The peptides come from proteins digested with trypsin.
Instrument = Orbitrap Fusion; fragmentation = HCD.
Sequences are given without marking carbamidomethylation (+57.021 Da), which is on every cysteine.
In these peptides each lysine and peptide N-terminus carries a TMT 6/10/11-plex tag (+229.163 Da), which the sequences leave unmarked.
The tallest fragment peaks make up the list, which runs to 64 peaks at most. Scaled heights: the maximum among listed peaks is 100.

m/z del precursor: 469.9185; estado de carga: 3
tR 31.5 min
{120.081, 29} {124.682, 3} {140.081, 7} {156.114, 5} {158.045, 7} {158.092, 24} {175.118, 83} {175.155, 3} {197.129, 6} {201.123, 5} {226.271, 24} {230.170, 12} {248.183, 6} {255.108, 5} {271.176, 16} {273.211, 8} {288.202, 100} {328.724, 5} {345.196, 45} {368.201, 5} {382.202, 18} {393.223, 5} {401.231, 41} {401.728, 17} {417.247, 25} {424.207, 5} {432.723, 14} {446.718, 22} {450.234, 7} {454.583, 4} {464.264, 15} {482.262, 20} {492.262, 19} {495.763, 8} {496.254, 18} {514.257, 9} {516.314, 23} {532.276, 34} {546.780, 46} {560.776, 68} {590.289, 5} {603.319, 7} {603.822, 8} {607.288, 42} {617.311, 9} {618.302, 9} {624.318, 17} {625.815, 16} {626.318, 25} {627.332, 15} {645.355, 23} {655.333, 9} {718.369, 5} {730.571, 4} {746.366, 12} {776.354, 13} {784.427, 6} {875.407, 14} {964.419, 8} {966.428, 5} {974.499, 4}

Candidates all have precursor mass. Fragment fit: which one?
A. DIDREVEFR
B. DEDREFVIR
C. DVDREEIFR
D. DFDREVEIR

It's D: DFDREVEIR. The b and y ions that match come to 4 for A, 6 for B, 4 for C and 15 for D.

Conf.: 0.99
Matched peaks:
175.118: y(1) +R
288.202: y(2) +I
417.247: y(3) +E
516.314: y(4) +V
645.355: y(5) +E
401.231: y(6)++ +R
532.276: y(8)++ +FD
345.196: b(1) +D
492.262: b(2) +F
607.288: b(3) +D
382.202: b(4)++ +R
446.718: b(5)++ +E
496.254: b(6)++ +V
560.776: b(7)++ +E
617.311: b(8)++ +I
158.092: y(1)-NH3
271.176: y(2)-NH3
784.427: y(6)-NH3
450.234: y(7)-NH3++
746.366: b(4)-NH3
875.407: b(5)-NH3
464.264: a(2)
514.257: int. REVE
120.081: immonium F
230.170: cleaved tag